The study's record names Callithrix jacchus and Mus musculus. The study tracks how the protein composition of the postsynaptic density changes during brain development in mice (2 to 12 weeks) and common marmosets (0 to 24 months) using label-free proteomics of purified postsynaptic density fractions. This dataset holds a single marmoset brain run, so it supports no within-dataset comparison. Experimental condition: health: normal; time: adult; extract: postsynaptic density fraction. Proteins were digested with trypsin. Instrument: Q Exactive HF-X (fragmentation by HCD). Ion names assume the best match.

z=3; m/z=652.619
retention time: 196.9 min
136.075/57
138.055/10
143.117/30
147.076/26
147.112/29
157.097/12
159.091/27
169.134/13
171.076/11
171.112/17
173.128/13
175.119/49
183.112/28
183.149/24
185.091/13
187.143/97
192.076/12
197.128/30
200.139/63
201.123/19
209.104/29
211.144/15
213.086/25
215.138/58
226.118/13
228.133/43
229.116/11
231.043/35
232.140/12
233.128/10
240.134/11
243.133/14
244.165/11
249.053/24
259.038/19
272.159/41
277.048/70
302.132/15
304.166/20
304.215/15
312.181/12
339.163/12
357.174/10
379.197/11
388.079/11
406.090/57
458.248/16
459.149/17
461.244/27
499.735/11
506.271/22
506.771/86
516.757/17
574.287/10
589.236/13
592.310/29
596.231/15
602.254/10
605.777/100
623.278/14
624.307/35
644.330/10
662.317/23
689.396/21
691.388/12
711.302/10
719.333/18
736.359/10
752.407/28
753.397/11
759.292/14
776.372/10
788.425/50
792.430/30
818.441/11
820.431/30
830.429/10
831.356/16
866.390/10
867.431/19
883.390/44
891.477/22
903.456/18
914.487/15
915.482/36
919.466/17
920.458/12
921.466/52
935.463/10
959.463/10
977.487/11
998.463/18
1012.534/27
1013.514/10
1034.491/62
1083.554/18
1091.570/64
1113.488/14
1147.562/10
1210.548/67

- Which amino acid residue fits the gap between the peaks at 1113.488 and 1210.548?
  They sit 97.060 apart, and that matches proline (P) (residue mass 97.053).

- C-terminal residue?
  Arginine (R).

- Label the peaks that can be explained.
  y1 +R (175.119), y4 +GTQ (461.244), y5 +Y (624.307), y6 +K (752.407), y7 +D (867.431), y8 +M (998.463), y8(2+) (499.735), y9 +D (1113.488), y10 +P (1210.548), y10(2+) (605.777), y11(2+) +L (662.317), y12(2+) +N (719.333), b2 +C(+58.01)D (277.048), b3 +E (406.090), b2-H2O (259.038), b3-H2O (388.079), a2 (249.053), int. EIN-H2O (339.163), int. EIN (357.174), int. PDMD (459.149), imm. Y (136.075)

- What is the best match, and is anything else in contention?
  {"C(+58.01)DEINLPDMDKYGTQR": "99%"}

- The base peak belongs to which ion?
  The peak at m/z 605.777 belongs to y10(2+), i.e. the last 10 residues (PDMDKYGTQR), charge 2+.

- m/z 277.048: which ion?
  The m/z 277.048 peak is b2, meaning the first 2 residues (CD), charge 1+.

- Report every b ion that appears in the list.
  b2 and b3.